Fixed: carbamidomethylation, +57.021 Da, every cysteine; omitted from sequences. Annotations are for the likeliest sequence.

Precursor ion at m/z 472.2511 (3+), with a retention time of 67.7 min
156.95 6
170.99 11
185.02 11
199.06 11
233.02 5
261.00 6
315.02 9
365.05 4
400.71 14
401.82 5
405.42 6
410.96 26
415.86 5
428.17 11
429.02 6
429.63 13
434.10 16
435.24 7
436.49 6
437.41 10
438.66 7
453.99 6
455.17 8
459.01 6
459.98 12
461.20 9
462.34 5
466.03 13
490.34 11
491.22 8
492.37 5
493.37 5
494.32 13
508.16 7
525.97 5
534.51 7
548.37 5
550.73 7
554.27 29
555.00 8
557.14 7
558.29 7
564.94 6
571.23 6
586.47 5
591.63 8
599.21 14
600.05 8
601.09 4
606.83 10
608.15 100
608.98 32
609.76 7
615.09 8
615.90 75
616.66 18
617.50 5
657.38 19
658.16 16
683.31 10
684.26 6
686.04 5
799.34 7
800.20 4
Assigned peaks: 615.90 is y10 2+; 400.71 is y7 2+; 494.32 is b8 2+; 429.63 is b7 2+; 428.17 is y4; 185.02 is b2; 606.83 is y10-H2O 2+; 315.02 is y3; 557.14 is y5
Top candidate: ALPFWNEEIAPK, high, 99%
Modifications: none | Precursor mass error: +1.6 ppm | Backbone bonds with an ion: 5 of 11 | Measured neutral mass: 1413.731 Da

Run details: Digest: trypsin. Fragmentation = CID. Fragment masses are of low resolution, good to about 0.5 m/z.